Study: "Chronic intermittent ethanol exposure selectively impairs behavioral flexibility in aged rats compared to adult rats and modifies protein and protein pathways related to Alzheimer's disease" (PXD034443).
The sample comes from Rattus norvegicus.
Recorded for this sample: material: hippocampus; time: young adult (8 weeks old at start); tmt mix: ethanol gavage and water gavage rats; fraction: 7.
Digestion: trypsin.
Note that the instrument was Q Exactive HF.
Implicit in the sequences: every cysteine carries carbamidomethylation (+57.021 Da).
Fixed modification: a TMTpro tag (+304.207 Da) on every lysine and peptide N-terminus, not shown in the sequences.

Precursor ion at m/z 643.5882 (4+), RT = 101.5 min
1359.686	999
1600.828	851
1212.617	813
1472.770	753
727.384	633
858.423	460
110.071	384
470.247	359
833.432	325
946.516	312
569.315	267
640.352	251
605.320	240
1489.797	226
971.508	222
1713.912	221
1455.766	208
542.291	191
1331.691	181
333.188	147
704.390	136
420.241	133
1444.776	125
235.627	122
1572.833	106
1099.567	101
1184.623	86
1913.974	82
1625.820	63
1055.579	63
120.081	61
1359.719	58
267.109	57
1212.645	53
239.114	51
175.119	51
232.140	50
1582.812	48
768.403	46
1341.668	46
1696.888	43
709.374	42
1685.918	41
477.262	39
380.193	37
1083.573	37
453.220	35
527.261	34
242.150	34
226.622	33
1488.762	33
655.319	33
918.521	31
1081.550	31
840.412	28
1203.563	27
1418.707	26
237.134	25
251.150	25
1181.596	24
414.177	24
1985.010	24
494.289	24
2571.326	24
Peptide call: N[+0.9840]GQVELHEFLQLMSAVHTGR
Match confidence: very high, 99%
Chemical formula: C106[13C]7H180N30[15N]2O34S; Theoretical neutral mass: 2570.3236 Da; Bonds covered: 19 of 19; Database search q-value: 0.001; Order taken from the database: none
What each peak is: b9 1359.69, b11 1600.83, b8 1212.62, b10 1472.77, y7 727.38, y8 858.42, Imm-H 110.07, y4 470.25, b5 833.43, b6 946.52, y5 569.32, y6 640.35, b3 605.32, y9 971.51, b12 1713.91, b7++ 542.29, a9 1331.69, y3 333.19, b4 704.39, b1 420.24, a10 1444.78, y4++ 235.63, a11 1572.83, y10 1099.57, a8 1184.62, b14-H2O 1913.97, y14 1625.82, a7 1055.58, Imm-F 120.08, y12 1359.72, int(HE) 267.11, y11 1212.65, int(HT) 239.11, y1 175.12, y2 232.14, b11-H2O 1582.81, b9-H2O 1341.67, b12-NH3 1696.89, y7-H2O 709.37, a12 1685.92, b2 477.26, int(ELH) 380.19, b7 1083.57, y4-NH3 453.22, int(LHEF) 527.26, int(LQ) 242.15, y4-H2O++ 226.62, y13 1488.76, a6 918.52, y10-H2O 1081.55, y8-H2O 840.41, int(VH) 237.13, int(LH) 251.15, int(HEF) 414.18, b15-H2O 1985.01, precursor 2571.33